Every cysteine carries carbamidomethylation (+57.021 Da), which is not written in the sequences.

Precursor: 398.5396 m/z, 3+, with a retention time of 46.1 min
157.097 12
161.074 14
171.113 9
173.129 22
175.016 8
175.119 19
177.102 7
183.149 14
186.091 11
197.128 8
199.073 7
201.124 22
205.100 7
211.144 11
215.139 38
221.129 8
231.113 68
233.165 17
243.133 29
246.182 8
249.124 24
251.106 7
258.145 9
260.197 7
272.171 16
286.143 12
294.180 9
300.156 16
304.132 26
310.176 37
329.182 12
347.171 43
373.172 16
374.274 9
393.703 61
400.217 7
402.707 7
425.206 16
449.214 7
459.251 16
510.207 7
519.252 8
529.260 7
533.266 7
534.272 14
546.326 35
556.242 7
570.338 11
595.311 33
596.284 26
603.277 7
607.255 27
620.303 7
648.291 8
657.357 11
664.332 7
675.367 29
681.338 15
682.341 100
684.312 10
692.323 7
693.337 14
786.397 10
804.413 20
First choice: EFLEEGDKVK
Est. probability: 0.99
Molecular formula: C53H84N12O19
Precursor error: -0.5 ppm
Cleavages seen: 6 of 9
Organism: Aquifex aeolicus
Order not fixed by the main ion series: E1-F2, G6-D7, V9-K10
Fragment matches: 246.18 [y2], 249.12 [a2], 329.18 [y6-H2O^2+], 374.27 [y3], 393.70 [y7-H2O^2+], 400.22 [int GDKV], 402.71 [y7^2+], 459.25 [y8^2+], 519.25 [b4], 546.33 [y5], 648.29 [b5], 657.36 [y6-H2O], 675.37 [y6], 786.40 [y7-H2O], 804.41 [y7]
Another precursor seems to contribute: ISGLDYK, charge 2, m/z 398.22; its peaks: 201.12 [b2], 258.15 [b3], 310.18 [y2], 425.21 [y3], 595.31 [y5], 682.34 [y6]

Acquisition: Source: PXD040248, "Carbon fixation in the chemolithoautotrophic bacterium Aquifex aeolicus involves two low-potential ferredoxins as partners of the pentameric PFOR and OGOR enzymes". Organism of origin: Aquifex aeolicus. Recorded for this sample: strain: VF5; material: cells; medium: SME mineral medium with thiosulfate under H2/CO2; time: late exponential phase; extract: total protein extract (5% SDS), S-Trap digestion. enzyme=trypsin. Instrument: Q Exactive, HCD.